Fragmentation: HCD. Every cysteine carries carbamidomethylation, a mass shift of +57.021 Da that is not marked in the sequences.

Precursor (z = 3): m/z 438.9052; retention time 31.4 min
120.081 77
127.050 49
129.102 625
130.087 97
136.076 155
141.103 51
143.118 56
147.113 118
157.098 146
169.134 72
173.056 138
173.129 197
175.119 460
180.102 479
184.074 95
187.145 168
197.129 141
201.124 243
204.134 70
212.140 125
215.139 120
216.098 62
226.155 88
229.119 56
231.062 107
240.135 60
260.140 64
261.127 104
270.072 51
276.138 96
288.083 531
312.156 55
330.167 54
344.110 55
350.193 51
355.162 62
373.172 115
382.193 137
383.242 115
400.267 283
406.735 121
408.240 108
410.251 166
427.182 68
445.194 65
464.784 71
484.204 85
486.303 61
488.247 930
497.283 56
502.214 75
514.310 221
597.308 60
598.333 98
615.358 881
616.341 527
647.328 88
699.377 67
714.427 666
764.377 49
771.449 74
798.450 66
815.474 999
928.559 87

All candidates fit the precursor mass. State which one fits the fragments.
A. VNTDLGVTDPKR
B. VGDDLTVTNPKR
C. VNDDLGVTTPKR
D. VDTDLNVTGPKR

Candidate B: VGDDLTVTNPKR.

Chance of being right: 99%
Peak labels: a2 (129.102) | b2 (157.098) | internal GD (173.056) | internal TV-CO (173.129) | y1 (175.119) | internal LT-CO (187.145) | internal LT-H2O (197.129) | internal TV (201.124) | internal LT (215.139) | internal TN (216.098) | internal PK (226.155) | internal DL (229.119) | internal DD (231.062) | internal GDD (288.083) | internal DLT-H2O (312.156) | internal DLT (330.167) | y3-NH3 (383.242) | y3 (400.267) | y7^2+ (408.240) | internal DDLT (445.194) | y8^2+ (464.784) | y4-NH3 (497.283) | y4 (514.310) | y5-NH3 (598.333) | y5 (615.358) | y6 (714.427) | y7-NH3 (798.450) | y7 (815.474) | y8 (928.559)